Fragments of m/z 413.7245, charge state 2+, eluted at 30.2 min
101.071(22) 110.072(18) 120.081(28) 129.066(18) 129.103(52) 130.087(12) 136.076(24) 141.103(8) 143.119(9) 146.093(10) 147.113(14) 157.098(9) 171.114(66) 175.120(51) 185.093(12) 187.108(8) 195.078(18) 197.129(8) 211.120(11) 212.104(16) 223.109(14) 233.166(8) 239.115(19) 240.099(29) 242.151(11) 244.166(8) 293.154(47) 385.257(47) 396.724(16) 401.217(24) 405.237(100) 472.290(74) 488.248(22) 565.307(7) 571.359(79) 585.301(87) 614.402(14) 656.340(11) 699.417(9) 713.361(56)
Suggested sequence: LGAPSPER
Assignment confidence: 99%
Modifications: none | Formula: C35H59N11O12 | Theoretical neutral mass: 825.4345 Da | Share of listed intensity explained: 35% | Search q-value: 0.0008 | Precursor neutral mass: 825.434 Da | Residues the ladder does not order: P6-E7
What each peak is:
101.071(22) [?] 110.072(18) [?] 120.081(28) [?] 129.066(18) [?] 129.103(52) [?] 130.087(12) [?] 136.076(24) [?] 141.103(8) [?] 143.119(9) [a(2)] 146.093(10) [?] 147.113(14) [?] 157.098(9) [?] 171.114(66) [b(2)] 175.120(51) [y(1)] 185.093(12) [?] 187.108(8) [?] 195.078(18) [?] 197.129(8) [?] 211.120(11) [?] 212.104(16) [?] 223.109(14) [?] 233.166(8) [?] 239.115(19) [?] 240.099(29) [?] 242.151(11) [b(3)] 244.166(8) [?] 293.154(47) [y(5)^2] 385.257(47) [?] 396.724(16) [?] 401.217(24) [y(3)] 405.237(100) [?] 472.290(74) [?] 488.248(22) [y(4)] 565.307(7) [?] 571.359(79) [?] 585.301(87) [y(5)] 614.402(14) [?] 656.340(11) [y(6)] 699.417(9) [?] 713.361(56) [y(7)]

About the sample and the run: The peptides result from digestion with trypsin. Which instrument and fragmentation? Orbitrap Fusion and HCD.